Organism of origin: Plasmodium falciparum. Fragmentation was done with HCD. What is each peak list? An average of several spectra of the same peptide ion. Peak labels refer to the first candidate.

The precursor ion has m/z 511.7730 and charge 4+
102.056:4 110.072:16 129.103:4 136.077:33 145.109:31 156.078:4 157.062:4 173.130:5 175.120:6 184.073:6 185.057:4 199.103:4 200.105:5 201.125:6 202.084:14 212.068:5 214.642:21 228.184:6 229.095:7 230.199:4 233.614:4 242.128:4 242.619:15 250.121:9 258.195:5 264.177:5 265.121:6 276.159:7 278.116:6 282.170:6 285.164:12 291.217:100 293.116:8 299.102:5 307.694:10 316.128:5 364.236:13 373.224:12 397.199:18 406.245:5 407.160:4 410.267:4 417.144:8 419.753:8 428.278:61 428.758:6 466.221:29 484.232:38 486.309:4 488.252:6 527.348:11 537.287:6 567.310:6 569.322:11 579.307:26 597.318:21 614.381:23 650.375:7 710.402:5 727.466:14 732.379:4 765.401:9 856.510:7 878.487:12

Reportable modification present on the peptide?
Yes: an iTRAQ 4-plex tag on the N-terminus and an iTRAQ 4-plex tag on K15.

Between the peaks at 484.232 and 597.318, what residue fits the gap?
They sit 113.086 apart, and that matches leucine or isoleucine (L/I) (residue mass 113.084).

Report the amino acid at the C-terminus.
Lysine, written K.

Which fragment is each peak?
- Imm-E, 102.056
- Imm-H, 110.072
- Imm-Y, 136.077
- tag ion, 145.109
- int(SI-CO), 173.130
- int(SN-H2O), 184.073
- b2²⁺, 199.103
- int(SI), 201.125
- int(SN), 202.084
- y2²⁺, 214.642
- int(NN), 229.095
- b3-H2O²⁺, 233.614
- b3²⁺, 242.619
- int(NY-CO), 250.121
- y3²⁺, 264.177
- int(YE-CO), 265.121
- int(NY), 278.116
- b1, 282.170
- y1, 291.217
- int(YE), 293.116
- y4²⁺, 307.694
- int(SNN), 316.128
- y5²⁺, 364.236
- b2, 397.199
- int(NYE), 407.160
- y2-H2O, 410.267
- y6-H2O²⁺, 419.753
- y2, 428.278
- y6²⁺, 428.758
- b3-H2O, 466.221
- b3, 484.232
- y3, 527.348
- y8²⁺, 567.310
- a4, 569.322
- b4-H2O, 579.307
- b4, 597.318
- y4, 614.381
- b5, 710.402
- y5, 727.466
- y6, 856.510

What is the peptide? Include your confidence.
(itraq4)-HDSILSNNYELSVHK(itraq4) [0.99]

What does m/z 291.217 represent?
The peak at m/z 291.217 is assigned to y1, which represents the last residue (K), charge 1+.

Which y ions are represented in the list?
y1, y2, y3, y4, y5, y6 and y8.